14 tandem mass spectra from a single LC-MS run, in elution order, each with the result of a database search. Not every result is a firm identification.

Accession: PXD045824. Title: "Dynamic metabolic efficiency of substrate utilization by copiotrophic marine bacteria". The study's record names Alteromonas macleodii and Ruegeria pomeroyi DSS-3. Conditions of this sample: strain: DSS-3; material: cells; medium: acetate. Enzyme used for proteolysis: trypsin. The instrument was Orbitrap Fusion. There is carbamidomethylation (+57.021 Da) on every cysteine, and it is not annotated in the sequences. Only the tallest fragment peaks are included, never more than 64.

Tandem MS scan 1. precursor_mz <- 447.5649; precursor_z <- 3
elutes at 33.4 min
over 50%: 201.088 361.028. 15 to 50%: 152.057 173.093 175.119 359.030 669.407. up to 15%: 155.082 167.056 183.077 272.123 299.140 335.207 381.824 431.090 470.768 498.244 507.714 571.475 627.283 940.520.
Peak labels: no ion series assigned
Putative IDs: none found

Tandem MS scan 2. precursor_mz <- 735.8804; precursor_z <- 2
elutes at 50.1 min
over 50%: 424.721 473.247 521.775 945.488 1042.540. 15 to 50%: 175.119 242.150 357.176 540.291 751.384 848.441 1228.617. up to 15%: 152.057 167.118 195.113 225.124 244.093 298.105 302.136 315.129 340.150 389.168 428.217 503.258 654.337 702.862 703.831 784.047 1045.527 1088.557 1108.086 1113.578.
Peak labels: no ion series assigned
Putative IDs: none found
A peptide near this m/z would explain some peaks: LQDAPPPPNPGGGPR [z=2] - 175.119 y1, 242.150 b2, 357.176 b3, 428.217 b4, 540.291 y6, 751.384 y8, 848.441 y9, 945.488 y10, 1042.540 y11, 1113.578 y12

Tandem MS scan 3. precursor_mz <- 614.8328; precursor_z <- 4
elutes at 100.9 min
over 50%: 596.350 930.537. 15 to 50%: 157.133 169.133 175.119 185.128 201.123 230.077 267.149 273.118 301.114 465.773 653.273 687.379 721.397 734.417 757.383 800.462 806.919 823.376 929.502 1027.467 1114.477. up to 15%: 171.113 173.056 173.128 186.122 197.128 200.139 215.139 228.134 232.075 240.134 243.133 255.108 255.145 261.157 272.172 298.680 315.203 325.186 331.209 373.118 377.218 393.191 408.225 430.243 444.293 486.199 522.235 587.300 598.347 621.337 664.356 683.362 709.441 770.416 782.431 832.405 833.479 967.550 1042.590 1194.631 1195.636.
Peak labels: no ion series assigned
Putative IDs: no confident match
A peptide near this m/z would explain some peaks: LALELNEIGVR [z=2] - 175.119 y1, 185.128 b2, 331.209 y3, 444.293 y4, 687.379 y6, 800.462 y7, 929.502 y8, 1042.590 y9

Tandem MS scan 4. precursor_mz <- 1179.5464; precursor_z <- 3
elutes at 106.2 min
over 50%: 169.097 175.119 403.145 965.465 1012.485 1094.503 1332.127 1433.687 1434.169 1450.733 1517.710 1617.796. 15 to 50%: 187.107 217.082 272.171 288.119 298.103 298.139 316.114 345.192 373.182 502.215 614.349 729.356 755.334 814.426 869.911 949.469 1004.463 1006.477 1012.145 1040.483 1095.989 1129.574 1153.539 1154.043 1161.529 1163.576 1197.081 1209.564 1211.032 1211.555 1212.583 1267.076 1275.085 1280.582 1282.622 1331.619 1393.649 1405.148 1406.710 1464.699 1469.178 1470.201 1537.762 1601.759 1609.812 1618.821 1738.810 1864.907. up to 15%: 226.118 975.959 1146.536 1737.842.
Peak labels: no ion series assigned
Putative IDs: unidentified

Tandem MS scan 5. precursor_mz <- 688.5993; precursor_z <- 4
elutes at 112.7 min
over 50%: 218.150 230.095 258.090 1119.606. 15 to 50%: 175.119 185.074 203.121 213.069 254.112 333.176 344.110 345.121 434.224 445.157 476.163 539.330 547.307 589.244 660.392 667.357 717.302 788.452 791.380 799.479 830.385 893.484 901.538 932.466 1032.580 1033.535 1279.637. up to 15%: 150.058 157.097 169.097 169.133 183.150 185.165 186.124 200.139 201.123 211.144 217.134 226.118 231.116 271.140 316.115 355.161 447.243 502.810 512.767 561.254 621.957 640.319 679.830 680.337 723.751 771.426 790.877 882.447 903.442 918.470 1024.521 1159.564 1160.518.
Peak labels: no ion series assigned
Putative IDs: unidentified

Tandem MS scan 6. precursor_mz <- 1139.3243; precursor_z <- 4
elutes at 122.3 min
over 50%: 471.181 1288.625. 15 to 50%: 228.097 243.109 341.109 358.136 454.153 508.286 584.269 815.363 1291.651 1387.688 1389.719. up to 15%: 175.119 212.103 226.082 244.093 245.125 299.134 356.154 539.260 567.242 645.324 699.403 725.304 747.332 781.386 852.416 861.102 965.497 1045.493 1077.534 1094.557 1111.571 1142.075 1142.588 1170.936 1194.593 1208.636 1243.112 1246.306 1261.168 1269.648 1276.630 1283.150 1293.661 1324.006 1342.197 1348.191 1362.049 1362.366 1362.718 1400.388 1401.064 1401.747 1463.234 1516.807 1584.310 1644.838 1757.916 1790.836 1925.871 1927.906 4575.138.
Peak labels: no ion series assigned
Putative IDs: no peptide assigned

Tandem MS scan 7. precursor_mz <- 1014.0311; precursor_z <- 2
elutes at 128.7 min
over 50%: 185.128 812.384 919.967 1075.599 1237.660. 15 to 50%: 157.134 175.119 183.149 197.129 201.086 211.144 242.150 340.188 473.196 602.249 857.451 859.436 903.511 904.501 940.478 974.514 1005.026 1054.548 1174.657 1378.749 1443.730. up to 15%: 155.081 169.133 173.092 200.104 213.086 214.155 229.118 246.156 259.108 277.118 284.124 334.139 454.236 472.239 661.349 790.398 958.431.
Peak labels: no ion series assigned
Putative IDs: no confident match

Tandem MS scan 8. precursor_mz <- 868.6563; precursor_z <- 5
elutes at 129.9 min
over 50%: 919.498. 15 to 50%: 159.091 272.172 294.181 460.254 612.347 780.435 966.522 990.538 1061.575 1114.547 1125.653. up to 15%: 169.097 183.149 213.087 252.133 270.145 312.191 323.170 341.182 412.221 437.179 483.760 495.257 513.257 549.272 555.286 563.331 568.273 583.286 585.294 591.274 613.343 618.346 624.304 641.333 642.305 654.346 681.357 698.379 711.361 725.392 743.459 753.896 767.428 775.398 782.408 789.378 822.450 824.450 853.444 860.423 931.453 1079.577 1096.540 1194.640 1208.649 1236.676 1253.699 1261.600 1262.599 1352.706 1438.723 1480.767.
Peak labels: no ion series assigned
Putative IDs: no reliable match

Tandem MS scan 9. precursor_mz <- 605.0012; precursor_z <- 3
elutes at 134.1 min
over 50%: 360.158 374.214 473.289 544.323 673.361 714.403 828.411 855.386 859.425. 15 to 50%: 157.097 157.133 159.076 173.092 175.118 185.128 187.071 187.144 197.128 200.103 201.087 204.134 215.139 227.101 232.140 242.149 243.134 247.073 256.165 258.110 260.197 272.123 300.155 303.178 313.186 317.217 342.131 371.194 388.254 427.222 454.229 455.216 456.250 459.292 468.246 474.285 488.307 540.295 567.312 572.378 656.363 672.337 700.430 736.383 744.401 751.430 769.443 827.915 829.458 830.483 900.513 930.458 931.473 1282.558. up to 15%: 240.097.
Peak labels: no ion series assigned
Putative IDs: none found
A peptide near this m/z would explain some peaks: ITVDGVIALADAEAVAAGR [z=3] - 175.118 y1, 215.139 b2, 232.140 y2, 303.178 y3, 374.214 y4, 544.323 y6, 673.361 y7, 744.401 y8, 769.443 b8, 859.425 y9, 930.458 y10

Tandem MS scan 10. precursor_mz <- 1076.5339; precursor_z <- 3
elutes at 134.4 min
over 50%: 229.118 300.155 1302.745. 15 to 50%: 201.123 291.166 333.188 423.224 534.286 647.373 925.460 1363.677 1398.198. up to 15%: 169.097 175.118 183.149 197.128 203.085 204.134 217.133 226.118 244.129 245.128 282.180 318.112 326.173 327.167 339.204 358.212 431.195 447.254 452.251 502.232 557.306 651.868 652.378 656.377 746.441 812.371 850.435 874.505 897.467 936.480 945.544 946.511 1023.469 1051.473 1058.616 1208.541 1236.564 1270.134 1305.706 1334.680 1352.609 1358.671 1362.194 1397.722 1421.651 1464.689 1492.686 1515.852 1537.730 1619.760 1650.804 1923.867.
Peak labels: no ion series assigned
Putative IDs: unknown
A peptide near this m/z would explain some peaks: DLAMAGGAGQGGGAETHEVGGVPFLAQVLSGVSGK [z=3] - 204.134 y2, 229.118 b2, 291.166 y3, 300.155 b3, 431.195 b4, 447.254 y5, 502.232 b5, 534.286 y6, 647.373 y7, 746.441 y8, 874.505 y9, 1058.616 y11, 1302.745 y13, 1515.852 y16

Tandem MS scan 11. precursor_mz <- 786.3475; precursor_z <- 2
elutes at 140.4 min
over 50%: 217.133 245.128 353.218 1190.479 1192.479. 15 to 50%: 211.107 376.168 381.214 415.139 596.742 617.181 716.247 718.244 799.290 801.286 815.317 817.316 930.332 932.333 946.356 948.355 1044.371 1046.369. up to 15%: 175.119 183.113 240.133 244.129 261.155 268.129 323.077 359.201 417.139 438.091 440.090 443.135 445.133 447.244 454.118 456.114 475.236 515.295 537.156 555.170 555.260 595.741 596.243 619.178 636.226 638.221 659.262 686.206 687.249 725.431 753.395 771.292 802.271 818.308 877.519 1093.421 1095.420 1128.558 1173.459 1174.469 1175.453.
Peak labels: no ion series assigned
Putative IDs: unassigned

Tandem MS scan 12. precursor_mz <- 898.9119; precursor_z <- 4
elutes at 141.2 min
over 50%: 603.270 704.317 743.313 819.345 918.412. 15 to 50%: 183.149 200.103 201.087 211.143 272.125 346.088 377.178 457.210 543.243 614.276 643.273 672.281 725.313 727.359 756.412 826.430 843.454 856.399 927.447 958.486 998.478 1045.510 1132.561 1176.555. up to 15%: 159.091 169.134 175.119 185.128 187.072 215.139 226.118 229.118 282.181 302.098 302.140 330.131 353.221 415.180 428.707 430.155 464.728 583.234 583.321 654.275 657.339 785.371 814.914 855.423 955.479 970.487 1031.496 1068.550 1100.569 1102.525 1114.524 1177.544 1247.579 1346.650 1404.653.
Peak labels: no ion series assigned
Putative IDs: unidentified
A peptide near this m/z would explain some peaks: DGQELALVELPIAGLMSDSPAAEVAAK [z=3] - 430.155 b4, 543.243 b5, 614.276 b6, 727.359 b7, 826.430 b8, 843.454 y9, 955.479 b9, 958.486 y10, 1045.510 y11, 1068.550 b10, 1176.555 y12

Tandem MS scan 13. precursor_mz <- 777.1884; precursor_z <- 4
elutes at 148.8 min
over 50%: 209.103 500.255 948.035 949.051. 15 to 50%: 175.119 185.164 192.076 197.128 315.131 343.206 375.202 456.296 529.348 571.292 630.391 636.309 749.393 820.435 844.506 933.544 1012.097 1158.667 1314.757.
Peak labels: no ion series assigned
Putative IDs: unidentified
A peptide near this m/z would explain some peaks: AHDAQLIAYVKPVLEAAGVADKFQILAPR [z=4] - 175.119 y1, 209.103 b2, 343.206 y3, 456.296 y4, 636.309 b6, 749.393 b7, 820.435 b8, 844.506 y7, 1158.667 y10, 1314.757 y12

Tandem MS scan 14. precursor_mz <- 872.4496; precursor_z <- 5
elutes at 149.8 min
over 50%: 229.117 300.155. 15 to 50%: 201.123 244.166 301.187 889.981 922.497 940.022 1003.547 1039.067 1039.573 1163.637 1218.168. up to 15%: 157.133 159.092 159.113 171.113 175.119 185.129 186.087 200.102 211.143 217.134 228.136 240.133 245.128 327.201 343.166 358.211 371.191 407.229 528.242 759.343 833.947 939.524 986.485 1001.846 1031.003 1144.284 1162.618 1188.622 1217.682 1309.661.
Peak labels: no ion series assigned
Putative IDs: no peptide assigned